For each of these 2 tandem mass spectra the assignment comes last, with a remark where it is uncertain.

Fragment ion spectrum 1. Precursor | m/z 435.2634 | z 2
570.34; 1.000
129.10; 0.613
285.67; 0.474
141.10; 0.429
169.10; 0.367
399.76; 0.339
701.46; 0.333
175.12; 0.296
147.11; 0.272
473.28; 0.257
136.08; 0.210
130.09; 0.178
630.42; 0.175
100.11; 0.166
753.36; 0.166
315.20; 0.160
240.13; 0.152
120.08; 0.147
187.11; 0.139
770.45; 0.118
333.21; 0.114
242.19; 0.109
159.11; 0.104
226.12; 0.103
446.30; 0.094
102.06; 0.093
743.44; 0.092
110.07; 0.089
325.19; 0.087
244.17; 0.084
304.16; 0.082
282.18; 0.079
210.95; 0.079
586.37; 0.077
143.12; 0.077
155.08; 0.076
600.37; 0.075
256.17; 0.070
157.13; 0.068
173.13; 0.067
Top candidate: VSLPGAVAR
Match confidence: 99%
Calculated mass: 868.5131 Da | Precursor error: -0.9 ppm | Protein: Antifreeze protein (D9Q98_007846, A0A9D4THN4) | Precursor neutral mass: 868.512 Da
Annotation: {"159.11": "a2", "169.10": "b2-H2O", "175.12": "y1", "187.11": "b2", "226.12": "int PGA", "282.18": "b3-H2O", "285.67": "y6 2+", "325.19": "int PGAV", "473.28": "y5", "570.34": "y6", "770.45": "y8"}

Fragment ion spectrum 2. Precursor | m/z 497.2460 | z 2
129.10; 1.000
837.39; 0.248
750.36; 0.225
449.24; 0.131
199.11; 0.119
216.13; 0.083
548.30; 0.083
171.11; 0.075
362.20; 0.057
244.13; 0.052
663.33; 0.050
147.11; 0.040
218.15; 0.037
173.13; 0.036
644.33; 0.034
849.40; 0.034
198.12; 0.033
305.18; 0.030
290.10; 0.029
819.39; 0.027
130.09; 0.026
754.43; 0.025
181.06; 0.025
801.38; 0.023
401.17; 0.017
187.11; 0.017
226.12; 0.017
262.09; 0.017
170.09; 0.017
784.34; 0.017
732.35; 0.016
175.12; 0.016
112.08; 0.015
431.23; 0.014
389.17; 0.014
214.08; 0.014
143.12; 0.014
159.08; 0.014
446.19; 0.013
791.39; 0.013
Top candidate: [Carbamidomethyl]-VSSDVSGSAK
Match confidence: 80%
Precursor neutral mass: 992.477 Da
Annotation: {"129.10": "a1", "130.09": "y1-NH3", "147.11": "y1", "159.08": "int SA", "187.11": "int VS", "216.13": "a2", "218.15": "y2", "226.12": "b2-H2O", "244.13": "b2", "290.10": "int SSD", "305.18": "y3", "362.20": "y4", "389.17": "int SSDV", "431.23": "y5-H2O", "446.19": "b4", "449.24": "y5", "548.30": "y6", "663.33": "y7", "750.36": "y8", "819.39": "y9-H2O", "837.39": "y9"}

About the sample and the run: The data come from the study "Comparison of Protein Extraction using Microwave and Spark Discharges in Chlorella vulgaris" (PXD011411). The material is from Chlorella vulgaris. The study compares protein extraction from the green alga Chlorella vulgaris by classical microwave treatment and by a self-developed spark discharge (plasma), and looks at protein modifications to judge which method is gentler. Proteins were recovered from the supernatant and the pellet, processed either directly after treatment or after 2 h incubation on ice. The sample: material: whole cells; treatment: spark discharge; extract: pellet; time: directly processed. Peptides were generated by digestion with trypsin. Spectra from Q Exactive, fragmentation method HCD.